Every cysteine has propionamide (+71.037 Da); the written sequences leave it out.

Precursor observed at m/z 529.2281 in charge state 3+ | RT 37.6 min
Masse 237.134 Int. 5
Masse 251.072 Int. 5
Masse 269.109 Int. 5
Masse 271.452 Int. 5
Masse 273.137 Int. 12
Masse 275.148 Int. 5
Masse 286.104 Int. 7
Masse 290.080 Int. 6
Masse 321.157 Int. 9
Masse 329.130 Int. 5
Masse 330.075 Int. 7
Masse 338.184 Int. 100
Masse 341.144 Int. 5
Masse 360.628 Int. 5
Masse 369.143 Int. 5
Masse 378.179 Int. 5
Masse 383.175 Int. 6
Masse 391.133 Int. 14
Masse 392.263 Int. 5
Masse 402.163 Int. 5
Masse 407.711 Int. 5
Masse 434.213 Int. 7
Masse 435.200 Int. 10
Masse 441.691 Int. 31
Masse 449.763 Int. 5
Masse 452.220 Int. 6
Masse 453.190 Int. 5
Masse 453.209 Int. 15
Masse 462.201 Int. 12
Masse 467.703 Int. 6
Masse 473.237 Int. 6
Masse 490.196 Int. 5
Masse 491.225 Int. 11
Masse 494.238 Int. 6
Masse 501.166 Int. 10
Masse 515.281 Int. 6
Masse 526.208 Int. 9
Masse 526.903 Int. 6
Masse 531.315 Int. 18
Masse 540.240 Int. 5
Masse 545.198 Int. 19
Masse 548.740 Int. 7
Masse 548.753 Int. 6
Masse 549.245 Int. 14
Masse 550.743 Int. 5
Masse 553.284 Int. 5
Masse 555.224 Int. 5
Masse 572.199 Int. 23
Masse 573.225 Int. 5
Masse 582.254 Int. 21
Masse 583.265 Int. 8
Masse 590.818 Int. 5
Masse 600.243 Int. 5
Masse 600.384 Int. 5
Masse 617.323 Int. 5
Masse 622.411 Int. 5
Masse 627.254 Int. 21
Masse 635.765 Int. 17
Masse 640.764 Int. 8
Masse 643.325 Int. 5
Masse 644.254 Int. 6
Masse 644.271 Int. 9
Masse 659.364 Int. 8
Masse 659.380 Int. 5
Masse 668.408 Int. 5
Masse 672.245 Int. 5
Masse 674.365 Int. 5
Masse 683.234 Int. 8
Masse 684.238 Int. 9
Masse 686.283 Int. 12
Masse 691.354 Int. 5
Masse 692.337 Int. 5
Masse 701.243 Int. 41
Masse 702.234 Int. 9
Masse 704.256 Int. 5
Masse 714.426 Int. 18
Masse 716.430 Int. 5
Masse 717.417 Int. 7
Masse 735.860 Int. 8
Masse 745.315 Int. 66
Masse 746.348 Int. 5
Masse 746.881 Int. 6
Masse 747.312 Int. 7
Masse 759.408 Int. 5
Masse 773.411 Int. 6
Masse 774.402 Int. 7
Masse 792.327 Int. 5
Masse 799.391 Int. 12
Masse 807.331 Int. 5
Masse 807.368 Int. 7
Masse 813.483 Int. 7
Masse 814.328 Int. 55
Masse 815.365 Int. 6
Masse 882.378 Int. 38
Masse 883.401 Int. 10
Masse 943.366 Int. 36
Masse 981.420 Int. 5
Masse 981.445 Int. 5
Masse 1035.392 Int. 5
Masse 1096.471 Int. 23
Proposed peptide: DVTCDVHYEN[Deamidated]YR
Probability: 0.99
Modifications: deamidation on N10 | Formula: C67H96N18O25S | Monoisotopic mass: 1584.6515 Da | Error: +6.9 ppm | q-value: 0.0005 | Species: Homo sapiens | Precursor neutral mass: 1584.662 Da
Interpreted peaks:
  338.18 y(2)
  745.32 y(5)
  882.38 y(6)
  441.69 y(6)^2+
  1096.47 y(8)
  582.25 y(4)
  627.25 y(9)-NH3^2+
  545.20 int. HYEN[Deamidated]
  635.77 y(9)^2+
  453.21 y(3)
  686.28 y(10)^2+
  462.20 a(4)
  491.23 y(7)^2+
  435.20 y(3)-H2O
  321.16 y(2)-NH3
  526.21 int. CDVH
  548.74 y(8)^2+
  981.45 y(7)
  490.20 b(4)

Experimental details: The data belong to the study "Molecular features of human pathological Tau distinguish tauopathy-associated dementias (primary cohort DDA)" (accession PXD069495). Sampled organism(s): Homo sapiens. Recorded for this sample: material: cerebral cortex; clinical group: Alzheimer disease; extract: sarkosyl-insoluble fraction. Proteins were proteolysed with trypsin. The data come from timsTOF Pro.